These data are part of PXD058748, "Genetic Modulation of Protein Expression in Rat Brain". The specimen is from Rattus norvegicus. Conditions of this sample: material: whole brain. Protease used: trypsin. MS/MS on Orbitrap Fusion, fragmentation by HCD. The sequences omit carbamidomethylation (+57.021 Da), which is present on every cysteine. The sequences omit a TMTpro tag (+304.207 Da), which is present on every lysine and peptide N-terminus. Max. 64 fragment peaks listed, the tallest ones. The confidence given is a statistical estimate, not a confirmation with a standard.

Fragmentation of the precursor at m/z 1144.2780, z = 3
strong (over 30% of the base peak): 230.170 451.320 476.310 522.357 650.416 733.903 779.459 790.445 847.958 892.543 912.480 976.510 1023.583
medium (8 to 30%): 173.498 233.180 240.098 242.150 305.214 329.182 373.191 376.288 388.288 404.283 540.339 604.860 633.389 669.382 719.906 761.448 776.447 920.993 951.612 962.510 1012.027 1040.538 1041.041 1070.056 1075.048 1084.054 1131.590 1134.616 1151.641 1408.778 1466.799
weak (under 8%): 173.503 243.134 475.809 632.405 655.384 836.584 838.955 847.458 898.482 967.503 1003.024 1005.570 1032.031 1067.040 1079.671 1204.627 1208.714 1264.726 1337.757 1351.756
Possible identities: {"VKDQEEELDEQAGSIQMLEQAK": 0.99}
Modifications: only the fixed ones | Chemical formula: C128[13C]21H247N31[15N]6O51S | Mass error: +0.1 ppm | Precursor neutral mass: 3429.812 Da
Peak assignments:
451.320: y1
522.357: y2
847.958: b9(2+)
779.459: y4
650.416: y3
976.510: b11(2+)
733.903: b7(2+)
892.543: y5
912.480: b10(2+)
476.310: b3(2+)
790.445: b8(2+)
1023.583: y6
1012.027: b12(2+)
404.283: b1
669.382: b6(2+)
305.214: whole tag
1075.048: b14-H2O(2+)
951.612: b3
1041.041: b13(2+) 13C
1151.641: y7
633.389: y3-NH3
1084.054: b14(2+)
604.860: b5(2+)
1040.538: b13(2+)
1134.616: y7-NH3
540.339: b4(2+)
376.288: a1
242.150: IQ internal
761.448: y4-H2O
329.182: SIQ internal
1466.799: b7
1408.778: y10
1131.590: b15-H2O(2+)
373.191: IQM internal
1204.627: b16(2+)
632.405: y3-H2O
1337.757: b6
1079.671: b4
1264.726: y8
836.584: b2
243.134: EL internal
1003.024: b12-H2O(2+)
967.503: b11-H2O(2+)
1208.714: b5
1351.756: y9
838.955: b9-H2O(2+)
1032.031: b13-NH3(2+)
1005.570: y6-H2O